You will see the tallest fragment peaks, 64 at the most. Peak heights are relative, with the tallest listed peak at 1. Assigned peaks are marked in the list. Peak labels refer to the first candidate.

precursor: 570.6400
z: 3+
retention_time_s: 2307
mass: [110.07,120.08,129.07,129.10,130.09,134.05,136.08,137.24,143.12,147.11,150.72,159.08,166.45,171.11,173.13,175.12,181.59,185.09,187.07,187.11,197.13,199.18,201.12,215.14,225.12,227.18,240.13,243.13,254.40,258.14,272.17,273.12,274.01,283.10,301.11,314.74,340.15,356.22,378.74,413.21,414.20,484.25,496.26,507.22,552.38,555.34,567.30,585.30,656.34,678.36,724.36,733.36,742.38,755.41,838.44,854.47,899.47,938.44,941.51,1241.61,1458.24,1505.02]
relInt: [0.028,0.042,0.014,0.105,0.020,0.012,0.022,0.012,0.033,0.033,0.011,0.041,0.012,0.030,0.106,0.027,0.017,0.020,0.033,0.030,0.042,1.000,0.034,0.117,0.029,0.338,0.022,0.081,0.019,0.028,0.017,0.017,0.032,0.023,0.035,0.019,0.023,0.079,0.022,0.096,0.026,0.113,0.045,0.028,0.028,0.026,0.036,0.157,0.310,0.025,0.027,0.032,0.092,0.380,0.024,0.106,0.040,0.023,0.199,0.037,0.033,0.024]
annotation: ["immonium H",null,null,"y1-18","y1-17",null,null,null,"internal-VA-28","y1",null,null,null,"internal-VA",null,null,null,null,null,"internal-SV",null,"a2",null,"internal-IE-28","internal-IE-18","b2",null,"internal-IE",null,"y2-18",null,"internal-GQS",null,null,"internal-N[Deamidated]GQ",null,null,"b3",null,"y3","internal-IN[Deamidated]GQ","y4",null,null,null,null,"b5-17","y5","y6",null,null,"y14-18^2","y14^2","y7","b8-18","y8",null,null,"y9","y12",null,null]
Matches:
1. IIEIN[Deamidated]GQSVVATAHEK (confidence 0.95)
Modified residues: deamidation on N5 | Formula: C74H124N20O26 | Calculated mass: 1708.8996 Da | Error: -0.8 ppm | Share of listed intensity explained: 80% | Precursor neutral mass: 1708.898 Da

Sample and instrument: Species: Homo sapiens. The peptides come from proteins digested with trypsin. Fragmentation = HCD.